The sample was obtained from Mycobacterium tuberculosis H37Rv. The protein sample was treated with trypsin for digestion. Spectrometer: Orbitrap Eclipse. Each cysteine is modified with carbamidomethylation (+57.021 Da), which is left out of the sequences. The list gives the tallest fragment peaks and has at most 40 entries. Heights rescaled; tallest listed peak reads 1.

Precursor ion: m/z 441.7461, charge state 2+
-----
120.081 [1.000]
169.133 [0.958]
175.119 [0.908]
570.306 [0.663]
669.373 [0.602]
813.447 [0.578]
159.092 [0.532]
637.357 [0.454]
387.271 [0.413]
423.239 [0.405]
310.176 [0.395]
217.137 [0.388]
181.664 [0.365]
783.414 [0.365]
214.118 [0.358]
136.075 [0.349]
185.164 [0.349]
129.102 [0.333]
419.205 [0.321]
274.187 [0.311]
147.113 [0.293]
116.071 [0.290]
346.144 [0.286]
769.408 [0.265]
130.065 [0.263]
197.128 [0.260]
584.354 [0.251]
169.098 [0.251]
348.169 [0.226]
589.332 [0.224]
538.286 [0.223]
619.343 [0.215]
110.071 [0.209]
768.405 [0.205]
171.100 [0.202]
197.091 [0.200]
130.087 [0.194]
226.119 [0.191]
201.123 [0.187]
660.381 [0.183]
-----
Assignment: VNVFFTR, 99%
Modifications: none | Intensity explained: 31% | Bonds covered: 5 of 6 | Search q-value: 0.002 | From protein: Probable short chain alcohol dehydrogenase/reductase (Rv3057c, I6YB11) | Protein's organism: Mycobacterium tuberculosis | Observed mass: 881.478 Da
Fragment assignments: imm. F = 120.081, y1 = 175.119, b2-NH3 = 197.091, b2 = 214.118, y3 = 423.239, y4 = 570.306, y5 = 669.373, y6 = 783.414